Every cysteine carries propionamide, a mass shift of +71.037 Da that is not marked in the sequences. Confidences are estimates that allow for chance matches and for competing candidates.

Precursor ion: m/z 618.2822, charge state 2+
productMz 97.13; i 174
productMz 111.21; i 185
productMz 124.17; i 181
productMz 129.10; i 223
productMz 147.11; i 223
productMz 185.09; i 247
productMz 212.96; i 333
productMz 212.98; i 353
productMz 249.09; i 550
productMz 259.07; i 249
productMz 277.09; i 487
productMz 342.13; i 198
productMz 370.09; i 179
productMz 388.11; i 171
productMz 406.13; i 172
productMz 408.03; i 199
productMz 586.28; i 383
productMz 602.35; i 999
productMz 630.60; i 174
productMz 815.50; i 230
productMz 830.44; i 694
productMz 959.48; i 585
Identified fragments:
147.11 y1 +K
602.35 y6
830.44 y9 +GGN
959.48 y10 +E
277.09 b2 +M(ox)E
406.13 b3 +E
129.10 y1-H2O
259.07 b2-H2O
342.13 b3-CH4SO
249.09 a2
586.28 precursor-CH4SO++
Best candidate: M(ox)EEGGNPGSLTK, fairly high
PTMs: oxidation on M1
Formula: C49H82N14O21S
Theoretical neutral mass: 1234.5500 Da
Precursor mass error: -0.1 ppm
Explained intensity: 66%
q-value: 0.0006

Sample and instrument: The sample analysed here came from Bos taurus. Recorded for this sample: strain: German Holstein; material: kidney cortex and medulla; medium: total mixed ration, 15% crude protein. For digestion, trypsin was used. Data were collected on Q Exactive HF.